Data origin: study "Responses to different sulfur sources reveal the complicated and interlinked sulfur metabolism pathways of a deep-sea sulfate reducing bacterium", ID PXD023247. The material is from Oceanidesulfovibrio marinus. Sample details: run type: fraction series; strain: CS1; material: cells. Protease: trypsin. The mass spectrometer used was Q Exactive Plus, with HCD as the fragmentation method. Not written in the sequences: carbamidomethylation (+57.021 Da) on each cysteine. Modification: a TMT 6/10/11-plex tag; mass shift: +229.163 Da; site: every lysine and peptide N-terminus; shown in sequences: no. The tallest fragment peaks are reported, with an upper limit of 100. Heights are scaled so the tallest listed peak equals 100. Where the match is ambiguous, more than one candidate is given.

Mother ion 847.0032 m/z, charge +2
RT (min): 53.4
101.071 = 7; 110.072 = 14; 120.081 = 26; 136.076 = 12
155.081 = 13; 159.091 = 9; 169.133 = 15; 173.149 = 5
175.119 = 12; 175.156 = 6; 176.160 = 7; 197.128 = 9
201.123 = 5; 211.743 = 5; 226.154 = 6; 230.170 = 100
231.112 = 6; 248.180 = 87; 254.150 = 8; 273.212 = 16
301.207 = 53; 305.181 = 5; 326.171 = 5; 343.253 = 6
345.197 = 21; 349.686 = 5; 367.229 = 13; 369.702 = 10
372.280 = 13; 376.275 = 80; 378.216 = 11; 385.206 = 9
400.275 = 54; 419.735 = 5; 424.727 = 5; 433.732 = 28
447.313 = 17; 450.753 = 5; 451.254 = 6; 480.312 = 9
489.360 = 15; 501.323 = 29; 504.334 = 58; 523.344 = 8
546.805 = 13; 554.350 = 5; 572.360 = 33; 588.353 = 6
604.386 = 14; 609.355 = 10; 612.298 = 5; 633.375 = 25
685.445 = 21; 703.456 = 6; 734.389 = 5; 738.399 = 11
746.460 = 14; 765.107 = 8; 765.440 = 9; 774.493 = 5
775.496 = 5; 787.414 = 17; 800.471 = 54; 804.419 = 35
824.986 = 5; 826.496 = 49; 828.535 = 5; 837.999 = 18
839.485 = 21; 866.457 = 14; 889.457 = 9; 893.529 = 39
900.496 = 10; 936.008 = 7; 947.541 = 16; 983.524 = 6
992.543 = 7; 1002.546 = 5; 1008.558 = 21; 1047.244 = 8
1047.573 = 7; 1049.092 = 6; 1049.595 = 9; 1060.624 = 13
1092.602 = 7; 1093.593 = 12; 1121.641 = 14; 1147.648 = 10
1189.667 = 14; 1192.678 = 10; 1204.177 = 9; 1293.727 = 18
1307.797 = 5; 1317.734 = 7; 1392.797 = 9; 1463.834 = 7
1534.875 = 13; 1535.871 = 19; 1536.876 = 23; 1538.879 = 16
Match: AVTALDFLEGAK - 0.99
Modifications: only the fixed ones
Formula: C72[13C]8H131N15[15N]2O22
Theoretical neutral mass: 1691.9864 Da
Backbone bonds with an ion: 11 of 11
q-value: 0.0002
Precursor neutral mass: 1691.992 Da
Residues whose order the peaks leave open: none
Ion assignments: imm(F) 120.081, int VT 201.123, intact tag 230.170, a1 273.212, b1 301.207, a2 372.280, y1 376.275, b2 400.275, y2 447.313, b3 501.323, y3 504.334, b4-H2O 554.350, b4 572.360, y4 633.375, b5 685.445, y5 746.460, b6 800.471, precursor-H2O++ 837.999, y6 893.529, b7 947.541, y7 1008.558, b8 1060.624, y8 1121.641, b9 1189.667, y9 1192.678, y10 1293.727, b11 1317.734, y11 1392.797